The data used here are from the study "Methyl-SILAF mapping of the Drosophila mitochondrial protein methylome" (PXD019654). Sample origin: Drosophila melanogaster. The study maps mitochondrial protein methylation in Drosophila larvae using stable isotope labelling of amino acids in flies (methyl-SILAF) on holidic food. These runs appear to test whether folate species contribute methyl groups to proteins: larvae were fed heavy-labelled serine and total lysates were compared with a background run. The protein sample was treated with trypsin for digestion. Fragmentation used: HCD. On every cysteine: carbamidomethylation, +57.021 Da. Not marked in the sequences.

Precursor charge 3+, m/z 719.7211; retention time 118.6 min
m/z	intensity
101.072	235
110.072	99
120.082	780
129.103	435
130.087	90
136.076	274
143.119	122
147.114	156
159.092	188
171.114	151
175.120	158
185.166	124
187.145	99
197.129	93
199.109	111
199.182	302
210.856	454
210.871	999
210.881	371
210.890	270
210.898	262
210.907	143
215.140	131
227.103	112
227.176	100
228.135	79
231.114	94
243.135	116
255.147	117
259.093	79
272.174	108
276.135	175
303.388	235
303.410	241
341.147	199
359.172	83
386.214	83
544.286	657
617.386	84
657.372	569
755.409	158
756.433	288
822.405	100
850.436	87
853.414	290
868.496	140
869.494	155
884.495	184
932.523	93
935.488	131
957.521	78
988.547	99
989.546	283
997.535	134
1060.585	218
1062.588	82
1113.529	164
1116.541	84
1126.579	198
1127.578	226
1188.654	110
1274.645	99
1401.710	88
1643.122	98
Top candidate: LRDLQEIEEFQVLGTNPR [0.99]
Formula: C94H153N27O31
Calculated mass: 2156.1226 Da
Precursor mass error: +8.7 ppm
Intensity explained: 34%
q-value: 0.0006
Source protein: Transcription termination factor 5, mitochondrial (mTerf5, Q9VEB4)
Residues: 333-350
Species: Drosophila melanogaster
Interpreted peaks: 101.072 -> immonium Q, 120.082 -> immonium F, 175.120 -> y1, 255.147 -> y2-NH3, 272.174 -> y2, 386.214 -> y3, 544.286 -> y5, 657.372 -> y6, 755.409 -> b6, 756.433 -> y7, 868.496 -> b7, 869.494 -> b7 13C, 884.495 -> y8, 997.535 -> b8, 1126.579 -> b9, 1127.578 -> b9 13C, 1401.710 -> b11